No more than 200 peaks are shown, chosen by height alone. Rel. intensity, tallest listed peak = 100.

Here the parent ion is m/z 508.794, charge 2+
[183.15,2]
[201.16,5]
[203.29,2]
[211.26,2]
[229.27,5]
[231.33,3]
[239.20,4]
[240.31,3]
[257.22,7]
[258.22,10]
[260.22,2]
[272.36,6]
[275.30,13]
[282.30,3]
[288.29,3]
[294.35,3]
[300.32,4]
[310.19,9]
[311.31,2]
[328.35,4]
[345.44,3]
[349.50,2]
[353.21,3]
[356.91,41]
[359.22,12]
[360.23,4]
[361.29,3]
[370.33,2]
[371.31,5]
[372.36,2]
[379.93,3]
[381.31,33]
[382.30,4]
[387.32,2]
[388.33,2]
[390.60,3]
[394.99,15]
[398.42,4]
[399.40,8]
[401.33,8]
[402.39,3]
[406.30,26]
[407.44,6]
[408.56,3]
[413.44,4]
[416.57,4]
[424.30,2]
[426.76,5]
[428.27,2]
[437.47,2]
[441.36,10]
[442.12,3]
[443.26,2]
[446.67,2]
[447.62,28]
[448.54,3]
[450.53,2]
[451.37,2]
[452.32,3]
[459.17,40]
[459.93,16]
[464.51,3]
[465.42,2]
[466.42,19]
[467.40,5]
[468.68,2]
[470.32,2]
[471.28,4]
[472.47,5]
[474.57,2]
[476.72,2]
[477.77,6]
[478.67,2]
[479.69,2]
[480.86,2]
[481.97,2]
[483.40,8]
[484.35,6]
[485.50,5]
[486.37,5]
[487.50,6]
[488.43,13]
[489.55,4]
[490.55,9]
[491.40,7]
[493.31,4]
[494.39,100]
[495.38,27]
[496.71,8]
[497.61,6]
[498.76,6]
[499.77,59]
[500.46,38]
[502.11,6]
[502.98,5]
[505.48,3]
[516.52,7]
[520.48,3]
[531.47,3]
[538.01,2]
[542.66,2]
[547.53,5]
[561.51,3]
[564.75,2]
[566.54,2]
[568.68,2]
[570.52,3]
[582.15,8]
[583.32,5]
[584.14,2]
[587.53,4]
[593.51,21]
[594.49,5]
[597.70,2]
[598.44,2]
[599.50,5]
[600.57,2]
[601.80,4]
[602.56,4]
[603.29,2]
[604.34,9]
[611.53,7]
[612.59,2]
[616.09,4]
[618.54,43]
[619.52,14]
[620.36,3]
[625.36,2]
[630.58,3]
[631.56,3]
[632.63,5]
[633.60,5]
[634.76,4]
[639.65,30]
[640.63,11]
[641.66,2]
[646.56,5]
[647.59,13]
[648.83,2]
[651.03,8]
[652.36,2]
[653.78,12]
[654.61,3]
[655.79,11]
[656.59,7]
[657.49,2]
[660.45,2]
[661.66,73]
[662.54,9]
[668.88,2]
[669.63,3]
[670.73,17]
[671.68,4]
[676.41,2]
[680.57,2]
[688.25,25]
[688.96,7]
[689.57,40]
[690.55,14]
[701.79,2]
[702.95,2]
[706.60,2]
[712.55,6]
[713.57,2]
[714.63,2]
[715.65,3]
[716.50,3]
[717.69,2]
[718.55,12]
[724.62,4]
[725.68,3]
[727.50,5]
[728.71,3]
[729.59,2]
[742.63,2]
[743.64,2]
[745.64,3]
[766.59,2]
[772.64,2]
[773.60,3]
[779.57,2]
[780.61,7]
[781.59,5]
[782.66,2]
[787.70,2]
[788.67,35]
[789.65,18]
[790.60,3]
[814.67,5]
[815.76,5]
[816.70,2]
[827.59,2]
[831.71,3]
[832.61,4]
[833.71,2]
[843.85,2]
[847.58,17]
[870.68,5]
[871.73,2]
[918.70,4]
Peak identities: y2 = 275.30, y3 = 406.30, y5 = 618.54, y6 = 689.57, y7 = 788.67, y7++ = 394.99, b2 = 229.27, b3 = 328.35, b4 = 399.40, b6 = 611.53, y2-NH3 = 258.22, y4-NH3 = 488.43, b2-H2O = 211.26, b4-H2O = 381.31, b5-H2O = 494.39, b6-H2O = 593.51, parent-H2O++ = 499.77, b4-H2O isotope = 382.30, y3 isotope = 407.44, y4-NH3 isotope = 489.55, b5-H2O isotope = 495.38, b6-H2O isotope = 594.49, b6 isotope = 612.59, y5 isotope = 619.52, y6 isotope = 690.55, y7 isotope = 789.65
Proposed sequence: EVVAIVMQK
Estimated confidence: secure
Chemical formula: C45H81N11O13S
Monoisotopic mass: 1015.5736 Da
Explained intensity: 35%
Neutral mass: 1015.573 Da
Residues the ladder does not order: E1-V2, I5-V6, Q8-K9

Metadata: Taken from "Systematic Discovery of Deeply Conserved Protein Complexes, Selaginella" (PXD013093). Sample origin: Selaginella moellendorffii. Sample conditions: run type: fraction series; material: green tissue; extract: native protein extract, size exclusion chromatography; fraction: SEC fraction 04. Enzyme: trypsin. Analysis was carried out on Orbitrap Fusion Lumos. Low-resolution MS/MS; allow 0.5 m/z on fragment masses.